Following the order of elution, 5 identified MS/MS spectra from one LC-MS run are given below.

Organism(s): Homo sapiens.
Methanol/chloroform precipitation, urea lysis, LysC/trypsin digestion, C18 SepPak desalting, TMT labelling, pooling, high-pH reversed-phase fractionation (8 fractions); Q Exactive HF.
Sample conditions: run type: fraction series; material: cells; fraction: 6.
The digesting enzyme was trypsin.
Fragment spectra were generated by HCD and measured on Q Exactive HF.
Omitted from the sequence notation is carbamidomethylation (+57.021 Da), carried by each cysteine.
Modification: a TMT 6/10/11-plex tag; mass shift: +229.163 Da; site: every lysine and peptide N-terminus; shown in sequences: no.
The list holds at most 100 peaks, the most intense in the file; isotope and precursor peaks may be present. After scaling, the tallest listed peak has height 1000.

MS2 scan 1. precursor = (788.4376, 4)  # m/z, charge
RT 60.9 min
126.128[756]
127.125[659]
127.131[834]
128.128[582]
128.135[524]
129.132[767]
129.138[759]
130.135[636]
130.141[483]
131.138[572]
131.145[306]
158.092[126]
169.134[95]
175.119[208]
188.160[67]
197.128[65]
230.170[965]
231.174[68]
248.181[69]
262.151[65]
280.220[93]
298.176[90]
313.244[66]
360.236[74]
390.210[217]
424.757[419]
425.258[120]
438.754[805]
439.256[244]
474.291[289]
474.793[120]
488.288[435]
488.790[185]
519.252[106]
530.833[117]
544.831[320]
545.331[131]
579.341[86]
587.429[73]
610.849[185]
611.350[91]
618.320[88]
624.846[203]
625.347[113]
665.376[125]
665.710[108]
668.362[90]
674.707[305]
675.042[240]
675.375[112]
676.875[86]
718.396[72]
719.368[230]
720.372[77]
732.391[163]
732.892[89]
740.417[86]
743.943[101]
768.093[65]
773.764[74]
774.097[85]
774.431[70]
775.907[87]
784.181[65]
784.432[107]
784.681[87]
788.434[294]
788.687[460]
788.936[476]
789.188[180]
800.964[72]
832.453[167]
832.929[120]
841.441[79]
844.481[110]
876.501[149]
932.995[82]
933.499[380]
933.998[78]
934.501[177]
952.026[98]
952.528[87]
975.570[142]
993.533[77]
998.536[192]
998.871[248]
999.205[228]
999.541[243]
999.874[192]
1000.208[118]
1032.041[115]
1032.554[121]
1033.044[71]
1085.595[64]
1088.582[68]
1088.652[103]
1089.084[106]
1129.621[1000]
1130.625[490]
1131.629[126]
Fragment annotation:
reporter ion	126.128
reporter ion	127.125
reporter ion	127.131
reporter ion	128.128
reporter ion	128.135
reporter ion	129.132
reporter ion	129.138
reporter ion	130.135
reporter ion	130.141
reporter ion	131.138
reporter ion	131.145
y1-NH3+	158.092
internal-PV-CO	169.134
y1+	175.119
internal-PV	197.128
whole tag	230.170
whole tag M+1	231.174
y2+	262.151
internal-PVT	298.176
y3+	390.210
b3++	438.754
b3++ M+1	439.256
b4++	488.288
b4++ M+1	488.790
y4+	519.252
b5++	544.831
b5++ M+1	545.331
b1+	587.429
y5+	618.320
b6++	624.846
b6++ M+1	625.347
b7++	668.362
b11+++	674.707
b11+++ M+1	675.042
b11+++ M+2	675.375
y6+	719.368
y6+ M+1	720.372
b8++	732.391
b8++ M+1	732.892
y11++	743.943
b14+++	773.764
b14+++ M+1	774.097
b14+++ M+2	774.431
b9++	775.907
p-NH3++++	784.181
p-NH3++++ M+1	784.432
p-NH3++++ M+2	784.681
p++++	788.434
p++++ M+1	788.687
p++++ M+2	788.936
p++++ M+3	789.188
y12++	800.964
y7+	832.453
b10++	832.929
y13++	844.481
b3+	876.501
y8+	933.499
y8+ M+1	934.501
y15++	952.026
y15++ M+1	952.528
b4+	975.570
y16++	1032.041
y17++	1088.582
b5+	1088.652
y17++ M+1	1089.084
y10+	1129.621
y10+ M+1	1130.625
y10+ M+2	1131.629
Shortlist:
- KCEVLCSQSNKPVTLTVEQSR, probability 99%
Modifications: only the fixed ones; Molecular formula: C125[13C]12H235N34[15N]3O42S2; Intensity explained: 82%; Cleavages seen: 18 of 20

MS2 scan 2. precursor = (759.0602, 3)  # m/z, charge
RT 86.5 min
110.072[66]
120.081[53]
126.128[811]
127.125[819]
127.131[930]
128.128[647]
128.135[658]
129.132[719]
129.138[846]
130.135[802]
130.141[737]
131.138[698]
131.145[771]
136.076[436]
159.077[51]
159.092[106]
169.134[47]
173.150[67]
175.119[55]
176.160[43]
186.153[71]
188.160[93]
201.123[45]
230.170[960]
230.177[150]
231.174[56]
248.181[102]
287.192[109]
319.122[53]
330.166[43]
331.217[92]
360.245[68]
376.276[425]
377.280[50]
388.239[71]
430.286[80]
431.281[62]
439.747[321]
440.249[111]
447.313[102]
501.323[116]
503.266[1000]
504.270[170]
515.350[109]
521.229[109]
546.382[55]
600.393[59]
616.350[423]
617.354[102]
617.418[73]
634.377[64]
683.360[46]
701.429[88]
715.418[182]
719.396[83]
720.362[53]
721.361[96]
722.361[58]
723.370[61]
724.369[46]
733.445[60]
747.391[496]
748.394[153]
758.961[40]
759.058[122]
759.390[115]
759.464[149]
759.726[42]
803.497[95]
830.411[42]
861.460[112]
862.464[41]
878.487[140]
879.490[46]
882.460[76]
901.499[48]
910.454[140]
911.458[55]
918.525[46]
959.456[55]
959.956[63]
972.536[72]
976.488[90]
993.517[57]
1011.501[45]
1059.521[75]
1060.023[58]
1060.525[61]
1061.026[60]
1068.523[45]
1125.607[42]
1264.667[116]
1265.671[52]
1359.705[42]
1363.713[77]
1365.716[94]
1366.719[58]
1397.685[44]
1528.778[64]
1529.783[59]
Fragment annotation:
reporter ion	126.128
reporter ion	127.125
reporter ion	127.131
reporter ion	128.128
reporter ion	128.135
reporter ion	129.132
reporter ion	129.138
reporter ion	130.135
reporter ion	130.141
reporter ion	131.138
reporter ion	131.145
immonium Y	136.076
internal-TG	159.077
immonium W	159.092
whole tag	230.170
whole tag M+1	231.174
b1+	287.192
internal-TDI	330.166
a2+	360.245
y1+	376.276
y1+ M+1	377.280
b2+	388.239
y4++	439.747
y4++ M+1	440.249
b3+	503.266
b3+ M+1	504.270
y2-NH3+	515.350
b4+	616.350
b4+ M+1	617.354
y9++	683.360
y3-NH3+	701.429
a5+	719.396
b5+	747.391
b5+ M+1	748.394
p+++	759.058
p+++ M+1	759.390
p+++ M+2	759.726
y11++	830.411
y4-NH3+	861.460
y4-NH3+ M+1	862.464
y4+	878.487
y4+ M+1	879.490
a6+	882.460
b6+	910.454
b6+ M+1	911.458
y5-NH3+	976.488
y5+	993.517
b7+	1011.501
b8+	1068.523
y8+	1264.667
y8+ M+1	1265.671
y9+	1365.716
y9+ M+1	1366.719
b11+	1397.685
y10+	1528.778
y10+ M+1	1529.783
Shortlist:
- GTDIMYTGTLDCWRK, probability 99%
Modifications: only the fixed ones; Molecular formula: C94[13C]8H161N23[15N]2O29S2; Intensity explained: 83%; Cleavages seen: 11 of 14

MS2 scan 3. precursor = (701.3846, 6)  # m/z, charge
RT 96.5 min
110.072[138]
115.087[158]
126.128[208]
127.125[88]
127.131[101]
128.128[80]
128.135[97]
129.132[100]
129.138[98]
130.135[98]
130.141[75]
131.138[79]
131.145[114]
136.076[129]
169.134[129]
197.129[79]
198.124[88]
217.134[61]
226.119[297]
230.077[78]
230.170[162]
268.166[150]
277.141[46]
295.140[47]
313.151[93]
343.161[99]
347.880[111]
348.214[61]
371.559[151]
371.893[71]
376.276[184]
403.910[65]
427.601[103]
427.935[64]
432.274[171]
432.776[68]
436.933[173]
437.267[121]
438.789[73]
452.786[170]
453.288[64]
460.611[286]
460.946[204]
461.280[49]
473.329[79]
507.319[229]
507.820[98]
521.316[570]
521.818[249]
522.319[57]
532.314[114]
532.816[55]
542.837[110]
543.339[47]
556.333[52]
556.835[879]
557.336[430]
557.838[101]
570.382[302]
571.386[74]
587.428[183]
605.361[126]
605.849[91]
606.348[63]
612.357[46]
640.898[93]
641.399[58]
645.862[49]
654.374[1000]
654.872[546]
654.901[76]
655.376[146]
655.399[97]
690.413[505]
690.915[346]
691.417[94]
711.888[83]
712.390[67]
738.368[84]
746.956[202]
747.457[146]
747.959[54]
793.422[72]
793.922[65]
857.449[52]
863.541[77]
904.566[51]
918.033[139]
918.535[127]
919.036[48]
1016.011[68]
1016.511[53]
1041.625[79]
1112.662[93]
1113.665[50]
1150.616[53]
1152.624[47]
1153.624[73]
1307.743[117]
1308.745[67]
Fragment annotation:
immonium H	110.072
reporter ion	126.128
reporter ion	127.125
reporter ion	127.131
reporter ion	128.128
reporter ion	128.135
reporter ion	129.132
reporter ion	129.138
reporter ion	130.135
reporter ion	130.141
reporter ion	131.138
reporter ion	131.145
immonium Y	136.076
internal-PV-CO	169.134
internal-PV	197.129
internal-PQ-CO	198.124
internal-PQ	226.119
internal-ND	230.077
whole tag	230.170
internal-APV	268.166
internal-PQS-H2O	295.140
internal-PQS	313.151
internal-LND	343.161
b5+++	347.880
b5+++ M+1	348.214
b6+++	371.559
b6+++ M+1	371.893
y1+	376.276
b7+++	403.910
y5++	432.274
y5++ M+1	432.776
b8+++	436.933
b8+++ M+1	437.267
b4++	452.786
b4++ M+1	453.288
b9+++	460.611
b9+++ M+1	460.946
b9+++ M+2	461.280
y2+	473.329
b5++	521.316
b5++ M+1	521.818
b5++ M+2	522.319
y7++	532.314
y7++ M+1	532.816
b6++	556.835
b6++ M+1	557.336
b6++ M+2	557.838
y3+	570.382
y3+ M+1	571.386
b1+	587.428
b7++	605.361
y8++	605.849
y8++ M+1	606.348
b13+++	612.357
y9-NH3++	645.862
y9++	654.374
y9++ M+1	654.872
b8++	654.901
y9++ M+2	655.376
b8++ M+1	655.399
b9++	690.413
b9++ M+1	690.915
b9++ M+2	691.417
y10++	711.888
y10++ M+1	712.390
internal-PFAEHR	738.368
b10++	746.956
b10++ M+1	747.457
b10++ M+2	747.959
y11++	793.422
y11++ M+1	793.922
y12++	857.449
y5+	863.541
b4+	904.566
b13++	918.033
b13++ M+1	918.535
b13++ M+2	919.036
y15++	1016.011
y15++ M+1	1016.511
b5+	1041.625
b6+	1112.662
b6+ M+1	1113.665
y9+	1307.743
y9+ M+1	1308.745
Shortlist:
- KPGYHAPVALLNDIPQSTEQYDPFAEHRPPK, probability 99%
Modifications: only the fixed ones; Molecular formula: C184[13C]12H299N46[15N]3O53; Intensity explained: 90%; Cleavages seen: 20 of 30

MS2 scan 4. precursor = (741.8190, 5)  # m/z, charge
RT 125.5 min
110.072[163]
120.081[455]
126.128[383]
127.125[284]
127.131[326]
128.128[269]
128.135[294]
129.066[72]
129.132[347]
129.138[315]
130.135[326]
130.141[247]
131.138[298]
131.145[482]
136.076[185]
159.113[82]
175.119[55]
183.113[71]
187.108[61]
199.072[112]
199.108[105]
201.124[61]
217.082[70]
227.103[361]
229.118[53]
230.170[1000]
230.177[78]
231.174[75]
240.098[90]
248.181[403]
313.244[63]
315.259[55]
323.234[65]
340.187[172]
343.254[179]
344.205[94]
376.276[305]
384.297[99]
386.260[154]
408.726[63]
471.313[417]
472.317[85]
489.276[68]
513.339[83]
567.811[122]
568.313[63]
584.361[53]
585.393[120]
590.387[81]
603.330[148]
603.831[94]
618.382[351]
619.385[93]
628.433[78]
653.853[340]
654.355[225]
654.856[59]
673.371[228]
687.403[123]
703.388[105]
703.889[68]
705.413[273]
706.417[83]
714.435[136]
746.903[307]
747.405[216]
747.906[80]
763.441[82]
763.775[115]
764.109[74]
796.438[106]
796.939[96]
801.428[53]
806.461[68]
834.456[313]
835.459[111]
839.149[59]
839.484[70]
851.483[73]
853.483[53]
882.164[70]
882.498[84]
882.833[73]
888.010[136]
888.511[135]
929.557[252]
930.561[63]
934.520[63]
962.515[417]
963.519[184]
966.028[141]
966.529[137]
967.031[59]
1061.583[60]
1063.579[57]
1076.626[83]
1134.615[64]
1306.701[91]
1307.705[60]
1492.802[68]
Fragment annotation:
immonium F	120.081
reporter ion	126.128
reporter ion	127.125
reporter ion	127.131
reporter ion	128.128
reporter ion	128.135
reporter ion	129.132
reporter ion	129.138
reporter ion	130.135
reporter ion	130.141
reporter ion	131.138
reporter ion	131.145
internal-VS-CO	159.113
internal-VT-H2O	183.113
internal-VS	187.108
internal-SE-H2O	199.072
internal-PE-CO	199.108
internal-VT	201.124
internal-SE	217.082
internal-PE	227.103
internal-VE	229.118
whole tag	230.170
whole tag M+1	231.174
a1+	315.259
y3++	323.234
internal-PEI	340.187
b1+	343.254
y1+	376.276
b2+	471.313
b2+ M+1	472.317
y7++	567.811
y7++ M+1	568.313
internal-KPE	584.361
internal-NIK	585.393
a3+	590.387
y8++	603.330
y8++ M+1	603.831
b3+	618.382
b3+ M+1	619.385
y3-NH3+	628.433
y9++	653.853
y9++ M+1	654.355
y9++ M+2	654.856
y25^5	673.371
b4-H2O+	687.403
y10++	703.388
y10++ M+1	703.889
b4+	705.413
b4+ M+1	706.417
internal-ENIK	714.435
y11++	746.903
y11++ M+1	747.405
y11++ M+2	747.906
y16+++	763.441
y16+++ M+1	763.775
y16+++ M+2	764.109
y12++	796.438
y12++ M+1	796.939
a5+	806.461
b5+	834.456
b5+ M+1	835.459
y18+++	839.149
y18+++ M+1	839.484
y19+++	882.164
y19+++ M+1	882.498
y19+++ M+2	882.833
b11++	888.010
b11++ M+1	888.511
a6+	934.520
b6+	962.515
b6+ M+1	963.519
y15++	966.028
y15++ M+1	966.529
y15++ M+2	967.031
b7+	1061.583
y6+	1063.579
y7+	1134.615
y9+	1306.701
y9+ M+1	1307.705
y11+	1492.802
Shortlist:
- LQFSEQVENIKPEIVSVTAACEELRK, probability 99%
Modifications: only the fixed ones; Molecular formula: C155[13C]12H277N38[15N]3O50S; Intensity explained: 86%; Cleavages seen: 19 of 25

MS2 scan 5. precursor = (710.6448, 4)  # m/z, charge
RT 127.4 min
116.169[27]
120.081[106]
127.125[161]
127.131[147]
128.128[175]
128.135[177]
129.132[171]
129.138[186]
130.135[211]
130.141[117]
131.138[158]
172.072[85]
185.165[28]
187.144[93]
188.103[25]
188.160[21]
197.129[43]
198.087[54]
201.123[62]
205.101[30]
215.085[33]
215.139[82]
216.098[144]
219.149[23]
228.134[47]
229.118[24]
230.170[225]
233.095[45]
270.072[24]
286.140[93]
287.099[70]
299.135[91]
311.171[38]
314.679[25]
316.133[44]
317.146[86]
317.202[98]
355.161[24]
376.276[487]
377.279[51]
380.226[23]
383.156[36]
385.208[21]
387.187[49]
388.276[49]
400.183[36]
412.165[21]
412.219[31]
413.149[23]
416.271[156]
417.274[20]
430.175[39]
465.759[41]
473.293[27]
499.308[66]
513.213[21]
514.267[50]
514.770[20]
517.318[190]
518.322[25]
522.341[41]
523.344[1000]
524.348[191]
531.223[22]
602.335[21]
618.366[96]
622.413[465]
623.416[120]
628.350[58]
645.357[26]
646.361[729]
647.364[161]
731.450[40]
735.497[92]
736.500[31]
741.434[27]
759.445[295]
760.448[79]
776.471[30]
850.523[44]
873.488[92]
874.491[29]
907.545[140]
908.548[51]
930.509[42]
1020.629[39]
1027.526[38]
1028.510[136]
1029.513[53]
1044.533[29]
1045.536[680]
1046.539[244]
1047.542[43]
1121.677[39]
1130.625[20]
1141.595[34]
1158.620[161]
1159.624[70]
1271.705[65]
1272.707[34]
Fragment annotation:
immonium F	120.081
reporter ion	127.125
reporter ion	127.131
reporter ion	128.128
reporter ion	128.135
reporter ion	129.132
reporter ion	129.138
reporter ion	130.135
reporter ion	130.141
reporter ion	131.138
internal-NG	172.072
internal-IT-CO	187.144
internal-TN-CO	188.103
internal-IT-H2O	197.129
internal-TN-H2O	198.087
internal-VT	201.123
internal-TM-CO	205.101
internal-TM-H2O	215.085
internal-IT	215.139
internal-TN	216.098
internal-LN	228.134
internal-DI	229.118
whole tag	230.170
internal-TM	233.095
internal-GDI	286.140
internal-NGD	287.099
internal-TNT-H2O	299.135
internal-TNT	317.146
b1+	317.202
y1+	376.276
y1+ M+1	377.279
internal-GDIV	385.208
internal-TLGD	387.187
a2+	388.276
internal-LNGD	400.183
b2+	416.271
b2+ M+1	417.274
b3-H2O+	499.308
b3+	517.318
b3+ M+1	518.322
y2+	523.344
y2+ M+1	524.348
a4+	618.366
y3+	622.413
y3+ M+1	623.416
b4-H2O+	628.350
b4+	646.361
b4+ M+1	647.364
a5+	731.450
y4+	735.497
y4+ M+1	736.500
b5-H2O+	741.434
b5+	759.445
b5+ M+1	760.448
y5+	850.523
b6+	873.488
b6+ M+1	874.491
y6+	907.545
y6+ M+1	908.548
b7+	930.509
y7+	1020.629
b8-H2O+	1027.526
b8-NH3+	1028.510
b8-NH3+ M+1	1029.513
b8+	1045.536
b8+ M+1	1046.539
b8+ M+2	1047.542
y8+	1121.677
a9+	1130.625
b9-NH3+	1141.595
b9+	1158.620
b9+ M+1	1159.624
b10+	1271.705
b10+ M+1	1272.707
Shortlist:
- SVTELNGDIITNTMTLGDIVFK, probability 99%
Modifications: only the fixed ones; Molecular formula: C120[13C]8H213N27[15N]2O40S; Intensity explained: 93%; Cleavages seen: 18 of 21